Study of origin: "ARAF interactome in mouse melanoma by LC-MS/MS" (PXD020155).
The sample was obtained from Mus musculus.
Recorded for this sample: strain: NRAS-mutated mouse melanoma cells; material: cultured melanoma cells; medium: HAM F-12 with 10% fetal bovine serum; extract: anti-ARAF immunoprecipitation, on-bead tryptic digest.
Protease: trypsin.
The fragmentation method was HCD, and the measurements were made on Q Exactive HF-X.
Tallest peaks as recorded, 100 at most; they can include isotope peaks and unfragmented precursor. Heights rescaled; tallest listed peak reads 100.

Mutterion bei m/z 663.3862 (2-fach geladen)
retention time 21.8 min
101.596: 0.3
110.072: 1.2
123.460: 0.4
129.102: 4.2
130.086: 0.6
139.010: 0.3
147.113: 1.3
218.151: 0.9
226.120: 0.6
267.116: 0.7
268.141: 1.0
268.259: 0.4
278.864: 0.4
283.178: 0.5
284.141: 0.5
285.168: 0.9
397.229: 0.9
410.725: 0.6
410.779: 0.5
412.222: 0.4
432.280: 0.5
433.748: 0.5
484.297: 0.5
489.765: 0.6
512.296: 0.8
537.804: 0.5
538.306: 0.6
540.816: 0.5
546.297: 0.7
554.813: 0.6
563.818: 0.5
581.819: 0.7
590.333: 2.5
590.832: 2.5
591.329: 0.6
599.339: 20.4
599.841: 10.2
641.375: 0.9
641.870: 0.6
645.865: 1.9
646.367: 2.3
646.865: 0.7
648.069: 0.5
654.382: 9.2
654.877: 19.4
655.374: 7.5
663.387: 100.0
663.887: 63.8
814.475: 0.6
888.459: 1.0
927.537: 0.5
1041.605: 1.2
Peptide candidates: {"QRNLPRETLAK": "99%"}
Modifications: none; Molecular formula: C56H100N20O17; Monoisotopic mass: 1324.7575 Da; Precursor mass error: +0.2 ppm; Intensity explained: 82%; Bond coverage: 5 of 10; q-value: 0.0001; From protein: RNA-binding protein FXR1 (Fxr1, Q61584); Position in protein: 606-616; Taxon: Mus musculus; Neutral mass: 1324.758 Da; Residues the ladder does not order: Q1-R2, N3-L4, P5-E7, T8-L9
Assigned peaks:
y1-H2O 129.102
y1-NH3 130.086
y1 147.113
y2 218.151
b2-NH3 268.141
b2 285.168
y4 432.280
a4 484.297
b8-NH3^2+ 489.765
b4 512.296
b9-NH3^2+ 546.297
b9^2+ 554.813
b10-NH3^2+ 581.819
b10^2+ 590.333
b10^2+ M+1 590.832
b10^2+ M+2 591.329
p-H2O^2+ 654.382
p-NH3^2+ 654.877
p-NH3^2+ M+1 655.374
p^2+ 663.387
p^2+ M+1 663.887
y7 814.475
y9 1041.605